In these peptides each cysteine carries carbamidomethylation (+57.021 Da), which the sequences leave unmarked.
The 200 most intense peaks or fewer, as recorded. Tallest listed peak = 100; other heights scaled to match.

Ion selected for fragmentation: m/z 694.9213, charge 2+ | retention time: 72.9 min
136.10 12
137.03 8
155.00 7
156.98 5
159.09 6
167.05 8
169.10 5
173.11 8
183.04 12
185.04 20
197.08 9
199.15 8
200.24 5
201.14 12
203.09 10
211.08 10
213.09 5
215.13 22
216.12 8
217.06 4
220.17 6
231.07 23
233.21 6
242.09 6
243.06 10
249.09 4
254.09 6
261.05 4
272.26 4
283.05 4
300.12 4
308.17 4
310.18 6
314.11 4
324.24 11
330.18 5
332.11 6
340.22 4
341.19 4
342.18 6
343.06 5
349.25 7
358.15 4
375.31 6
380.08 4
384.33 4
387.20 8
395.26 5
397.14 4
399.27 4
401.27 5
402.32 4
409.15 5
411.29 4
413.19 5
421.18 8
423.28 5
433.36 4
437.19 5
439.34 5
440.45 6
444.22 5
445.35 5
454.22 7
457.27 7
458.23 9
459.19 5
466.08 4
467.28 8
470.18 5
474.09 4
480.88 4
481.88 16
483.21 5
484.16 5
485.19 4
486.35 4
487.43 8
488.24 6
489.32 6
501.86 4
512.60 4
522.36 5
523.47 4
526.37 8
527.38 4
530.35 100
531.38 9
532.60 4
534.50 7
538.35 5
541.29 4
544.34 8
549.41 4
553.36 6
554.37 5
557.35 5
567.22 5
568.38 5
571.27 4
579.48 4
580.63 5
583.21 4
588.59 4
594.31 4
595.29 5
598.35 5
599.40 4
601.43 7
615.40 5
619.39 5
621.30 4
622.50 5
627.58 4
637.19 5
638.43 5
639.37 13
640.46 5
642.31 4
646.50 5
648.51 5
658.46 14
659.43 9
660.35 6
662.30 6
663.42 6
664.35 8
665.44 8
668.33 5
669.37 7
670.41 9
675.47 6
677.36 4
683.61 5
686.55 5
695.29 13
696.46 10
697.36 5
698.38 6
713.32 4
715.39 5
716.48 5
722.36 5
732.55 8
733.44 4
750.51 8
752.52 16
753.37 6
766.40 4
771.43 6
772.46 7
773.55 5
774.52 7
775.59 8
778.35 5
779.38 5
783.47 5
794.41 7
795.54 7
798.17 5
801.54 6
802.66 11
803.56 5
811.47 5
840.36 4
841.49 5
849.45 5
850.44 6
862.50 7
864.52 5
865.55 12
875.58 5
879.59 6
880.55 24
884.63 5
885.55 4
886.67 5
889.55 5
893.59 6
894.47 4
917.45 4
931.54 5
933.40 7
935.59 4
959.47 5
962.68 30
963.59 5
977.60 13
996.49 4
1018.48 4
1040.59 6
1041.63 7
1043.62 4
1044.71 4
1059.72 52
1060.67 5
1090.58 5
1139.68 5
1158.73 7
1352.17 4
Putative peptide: TEVPPLLLILDR[Label:13C(6)15N(4)]
Match probability: 0.99
Modified residues: a heavy SILAC label on R12
Chemical formula: C58[13C]6H111N11[15N]4O18
Precursor error: -2.4 ppm
Explained intensity: 26%
Backbone bonds with an ion: 10 of 11
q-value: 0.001
Protein: Vacuolar protein sorting-associated protein 45 (VPS45, Q9NRW7)
Protein positions: 207-218
Protein's organism: Homo sapiens
Observed mass: 1387.828 Da
Order not shown by the fragments: T1-E2
Marked peaks: 185.04 y1, 300.12 y2, 413.19 y3, 526.37 y4, 639.37 y5, 752.52 y6, 865.55 y7, 962.68 y8, 481.88 y8²⁺, 1059.72 y9, 530.35 y9²⁺, 1158.73 y10, 231.07 b2, 330.18 b3, 750.51 b7, 395.26 y3-H2O, 1041.63 y9-H2O, 213.09 b2-H2O, 409.15 b4-H2O, 203.09 a2, 527.38 y4 M+1, 640.46 y5 M+1, 753.37 y6 M+1, 963.59 y8 M+1, 1060.67 y9 M+1

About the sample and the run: Species sampled: Homo sapiens. Conditions of this sample: strain: HEK293 Flp-In T-REx; material: whole cell lysate; medium: SILAC DMEM high glucose with 10% dialyzed FBS; time: 72 h after siRNA transfection; silac mix: TRABD siRNA versus non-targeting siRNA. Protein cleavage by trypsin. The spectra come from Orbitrap Ascend, and fragmentation was by HCD. MS2 resolution: low (0.5 m/z tolerance).